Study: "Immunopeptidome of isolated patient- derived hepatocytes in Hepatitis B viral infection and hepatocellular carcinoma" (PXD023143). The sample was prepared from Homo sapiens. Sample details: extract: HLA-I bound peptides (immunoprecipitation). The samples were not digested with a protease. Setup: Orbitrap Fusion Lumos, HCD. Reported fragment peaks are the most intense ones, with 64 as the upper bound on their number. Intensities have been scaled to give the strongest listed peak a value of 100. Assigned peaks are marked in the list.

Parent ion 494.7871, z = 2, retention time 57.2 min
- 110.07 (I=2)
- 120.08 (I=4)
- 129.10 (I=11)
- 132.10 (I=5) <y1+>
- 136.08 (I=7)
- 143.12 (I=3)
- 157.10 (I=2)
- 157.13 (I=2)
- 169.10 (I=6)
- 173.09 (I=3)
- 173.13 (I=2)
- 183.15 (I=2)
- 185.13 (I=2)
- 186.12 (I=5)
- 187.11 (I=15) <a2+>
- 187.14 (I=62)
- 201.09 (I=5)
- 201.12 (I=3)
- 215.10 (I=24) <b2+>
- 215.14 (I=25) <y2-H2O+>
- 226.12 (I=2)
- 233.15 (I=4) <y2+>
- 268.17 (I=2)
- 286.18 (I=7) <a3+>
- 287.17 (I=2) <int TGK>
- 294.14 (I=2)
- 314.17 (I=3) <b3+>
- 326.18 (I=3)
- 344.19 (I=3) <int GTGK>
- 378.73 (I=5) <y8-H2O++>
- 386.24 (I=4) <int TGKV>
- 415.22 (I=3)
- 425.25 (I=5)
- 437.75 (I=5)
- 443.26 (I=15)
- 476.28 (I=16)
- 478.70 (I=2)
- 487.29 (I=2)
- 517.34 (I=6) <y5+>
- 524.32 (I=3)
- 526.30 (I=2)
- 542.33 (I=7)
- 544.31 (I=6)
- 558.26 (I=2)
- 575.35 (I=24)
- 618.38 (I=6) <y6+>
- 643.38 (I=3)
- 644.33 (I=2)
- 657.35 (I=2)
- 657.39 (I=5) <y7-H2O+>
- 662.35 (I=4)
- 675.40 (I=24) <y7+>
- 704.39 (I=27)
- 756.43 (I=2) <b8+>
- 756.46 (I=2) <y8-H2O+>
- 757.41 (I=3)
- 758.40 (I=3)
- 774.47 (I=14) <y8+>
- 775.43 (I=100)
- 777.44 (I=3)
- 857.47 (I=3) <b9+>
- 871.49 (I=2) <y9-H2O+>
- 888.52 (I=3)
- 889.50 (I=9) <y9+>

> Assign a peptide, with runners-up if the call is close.
1) VDVGTGKVTL, probability 0.99
Another precursor seems to contribute: TLAEVSTRL (2+), giving b4+ at 415.22 | y4+ at 476.28 | y5+ at 575.35 | y6+ at 704.39 | y7+ at 775.43 | y8+ at 888.52